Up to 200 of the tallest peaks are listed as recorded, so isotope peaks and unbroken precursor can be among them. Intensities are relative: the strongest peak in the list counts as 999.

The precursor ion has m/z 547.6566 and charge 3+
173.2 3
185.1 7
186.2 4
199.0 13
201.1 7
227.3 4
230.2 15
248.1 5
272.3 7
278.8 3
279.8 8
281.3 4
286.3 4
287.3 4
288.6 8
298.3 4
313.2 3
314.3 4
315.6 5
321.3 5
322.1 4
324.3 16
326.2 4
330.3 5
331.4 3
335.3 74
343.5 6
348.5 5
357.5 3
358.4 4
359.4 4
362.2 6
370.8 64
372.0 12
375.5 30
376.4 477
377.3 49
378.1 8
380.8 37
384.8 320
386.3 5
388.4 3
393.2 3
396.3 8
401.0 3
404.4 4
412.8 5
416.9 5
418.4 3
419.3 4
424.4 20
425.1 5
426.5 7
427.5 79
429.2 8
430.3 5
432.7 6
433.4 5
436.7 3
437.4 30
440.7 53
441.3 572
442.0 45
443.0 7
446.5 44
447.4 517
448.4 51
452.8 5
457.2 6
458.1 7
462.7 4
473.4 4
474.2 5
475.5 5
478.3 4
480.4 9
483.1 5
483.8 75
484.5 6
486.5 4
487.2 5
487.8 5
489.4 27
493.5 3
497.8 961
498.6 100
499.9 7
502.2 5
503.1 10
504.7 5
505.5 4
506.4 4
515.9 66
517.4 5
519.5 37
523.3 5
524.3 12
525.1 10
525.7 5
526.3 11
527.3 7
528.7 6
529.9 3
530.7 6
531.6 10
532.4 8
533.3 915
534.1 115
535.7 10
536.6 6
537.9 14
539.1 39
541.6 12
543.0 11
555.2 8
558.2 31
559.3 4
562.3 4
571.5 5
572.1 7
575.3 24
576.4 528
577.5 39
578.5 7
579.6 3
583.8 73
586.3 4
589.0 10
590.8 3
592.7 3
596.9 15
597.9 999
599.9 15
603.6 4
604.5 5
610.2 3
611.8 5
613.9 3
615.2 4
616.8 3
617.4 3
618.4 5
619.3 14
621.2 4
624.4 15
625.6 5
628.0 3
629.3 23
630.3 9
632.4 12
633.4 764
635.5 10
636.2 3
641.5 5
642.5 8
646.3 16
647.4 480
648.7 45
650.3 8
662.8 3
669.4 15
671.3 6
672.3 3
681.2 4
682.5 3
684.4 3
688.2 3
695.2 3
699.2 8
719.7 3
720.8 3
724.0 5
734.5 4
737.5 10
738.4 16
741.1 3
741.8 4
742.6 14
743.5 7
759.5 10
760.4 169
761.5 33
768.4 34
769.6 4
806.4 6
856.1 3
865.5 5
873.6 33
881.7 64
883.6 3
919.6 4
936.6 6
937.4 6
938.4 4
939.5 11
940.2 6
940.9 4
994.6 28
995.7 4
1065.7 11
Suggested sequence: [+229.1629]-GHMNVLLAEAK[+229.1629] (prob. 0.99)
Modified residues: a TMT 6/10/11-plex tag on the N-terminus and a TMT 6/10/11-plex tag on K11 | Molecular formula: C67[13C]8H127N17[15N]2O19S | Calculated mass: 1639.9485 Da | Error: -0.3 ppm | Matched intensity: 79% | Protein's organism: Paratrimastix pyriformis | Measured neutral mass: 1639.948 Da | Specificity: one end was not made by the enzyme
Fragment ions: [(376.4, "y1"), (447.4, "y2"), (576.4, "y3"), (647.4, "y4"), (760.4, "y5"), (380.8, "y5²⁺"), (873.6, "y6"), (437.4, "y6²⁺"), (335.3, "b4²⁺"), (768.4, "b5"), (384.8, "b5²⁺"), (881.7, "b6"), (441.3, "b6²⁺"), (994.6, "b7"), (497.8, "b7²⁺"), (533.3, "b8²⁺"), (597.9, "b9²⁺"), (633.4, "b10²⁺"), (629.3, "y4-H2O"), (377.3, "y1 13C"), (448.4, "y2 13C"), (577.5, "y3 13C"), (630.3, "y4-H2O 13C"), (761.5, "y5 13C"), (769.6, "b5 13C"), (995.7, "b7 13C")]

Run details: Sampled organism(s): Paratrimastix pyriformis. Experimental condition: material: cells; tmt channels: differential centrifugation subcellular fractions (LOPIT). Proteins were digested with trypsin. The measurements used Orbitrap Fusion as the mass spectrometer and CID for fragmentation. MS2 resolution: low (0.5 m/z tolerance).